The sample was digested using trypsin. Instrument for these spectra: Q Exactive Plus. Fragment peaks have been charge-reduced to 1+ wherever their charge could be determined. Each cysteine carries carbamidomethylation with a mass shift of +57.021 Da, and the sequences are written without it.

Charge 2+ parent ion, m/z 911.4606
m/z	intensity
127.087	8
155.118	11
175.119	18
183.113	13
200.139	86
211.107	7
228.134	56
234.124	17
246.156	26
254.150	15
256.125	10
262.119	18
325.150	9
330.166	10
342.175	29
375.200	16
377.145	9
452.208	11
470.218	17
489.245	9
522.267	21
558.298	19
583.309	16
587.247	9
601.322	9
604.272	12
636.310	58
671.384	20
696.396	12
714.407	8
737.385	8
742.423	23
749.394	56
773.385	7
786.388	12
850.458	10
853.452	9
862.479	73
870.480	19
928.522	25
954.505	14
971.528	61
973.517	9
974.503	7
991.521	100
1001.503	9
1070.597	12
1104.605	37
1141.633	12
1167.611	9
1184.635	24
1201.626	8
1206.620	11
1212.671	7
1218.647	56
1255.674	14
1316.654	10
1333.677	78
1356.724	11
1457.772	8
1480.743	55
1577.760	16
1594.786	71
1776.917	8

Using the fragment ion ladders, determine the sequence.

Precursor m/z 911.4606 at 2+ works out to 1820.907 Da neutral mass.

y ions in order from the C-terminus, measured from water plus a proton (19.018):
y1 175.119: +156.101 = R
y2 246.156: +71.037 = A
y3 375.200: +129.044 = E
y4 522.267: +147.067 = F
y5 636.310: +114.043 = N
y6 749.394: +113.084 = L/I
y7 862.479: +113.085 = L/I
y8 991.521: +129.042 = E
y9 1104.605: +113.084 = L/I
y10 1218.647: +114.042 = N
y11 1333.677: +115.030 = D
y12 1480.743: +147.066 = F
y13 1594.786: +114.043 = N
Delta (MH+ - last y): 227.13 = a gap (could be A + R, or L/I + N, or Q + V, in either order)

b series (read from the N-terminus; start 1.007, a proton):
b2 228.134: +227.127 = a gap (could be A + R, or L/I + N, or Q + V, in either order)
b3 342.175: +114.041 = N
b4 489.245: +147.070 = F
b5 604.272: +115.027 = D

Sequence with mass gaps: [gap 227.127]NFDNLELLNFEAR. Any L could be I.

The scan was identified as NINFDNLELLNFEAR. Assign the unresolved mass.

The gap of 227.127 is NI, calculated 227.127.
Calculated mass 1820.906 Da; observed 1820.907 Da.

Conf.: near certain
Interpreted peaks:
mz,ion
175.12,y1 +R
246.16,y2 +A
375.20,y3 +E
522.27,y4 +F
636.31,y5 +N
749.39,y6 +L
862.48,y7 +L
991.52,y8 +E
1104.61,y9 +L
1218.65,y10 +N
1333.68,y11 +D
1480.74,y12 +F
1594.79,y13 +N
228.13,b2 +NI
342.18,b3 +N
489.25,b4 +F
604.27,b5 +D
973.52,y8-H2O
974.50,y8-NH3
1201.63,y10-NH3
1316.65,y11-NH3
1577.76,y13-NH3
211.11,b2-NH3
325.15,b3-NH3
587.25,b5-NH3
200.14,a2
234.12,internal NF-CO
262.12,internal NF
377.15,internal NFD